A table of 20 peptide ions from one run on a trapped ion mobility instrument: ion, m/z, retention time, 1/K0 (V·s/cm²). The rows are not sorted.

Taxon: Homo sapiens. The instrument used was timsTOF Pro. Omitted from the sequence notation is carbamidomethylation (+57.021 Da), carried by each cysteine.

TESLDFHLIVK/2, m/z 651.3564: 62.0 min, 1/K0 0.965
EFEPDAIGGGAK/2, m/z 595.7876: 40.2 min, 1/K0 0.897
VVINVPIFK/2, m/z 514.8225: 71.9 min, 1/K0 0.847
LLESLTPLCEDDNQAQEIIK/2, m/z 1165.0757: 77.2 min, 1/K0 1.249
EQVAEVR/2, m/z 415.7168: 16.1 min, 1/K0 0.791
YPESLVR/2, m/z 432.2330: 32.9 min, 1/K0 0.783
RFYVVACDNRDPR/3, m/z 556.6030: 29.4 min, 1/K0 0.874
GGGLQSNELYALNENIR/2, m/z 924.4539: 62.7 min, 1/K0 1.116
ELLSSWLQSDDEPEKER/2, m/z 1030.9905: 62.7 min, 1/K0 1.181
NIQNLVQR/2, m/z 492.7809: 34.9 min, 1/K0 0.850
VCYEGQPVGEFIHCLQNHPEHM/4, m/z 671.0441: 67.3 min, 1/K0 0.920
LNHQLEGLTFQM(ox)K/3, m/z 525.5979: 43.6 min, 1/K0 0.785
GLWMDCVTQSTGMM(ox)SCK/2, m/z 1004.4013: 62.6 min, 1/K0 1.152
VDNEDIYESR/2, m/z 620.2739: 29.7 min, 1/K0 0.912
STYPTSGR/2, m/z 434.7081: 11.5 min, 1/K0 0.765
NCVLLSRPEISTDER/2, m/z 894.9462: 46.0 min, 1/K0 1.146
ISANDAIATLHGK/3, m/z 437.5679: 44.2 min, 1/K0 0.763
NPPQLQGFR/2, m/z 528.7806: 38.8 min, 1/K0 0.878
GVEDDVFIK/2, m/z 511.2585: 50.0 min, 1/K0 0.839
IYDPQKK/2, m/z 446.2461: 3.3 min, 1/K0 0.794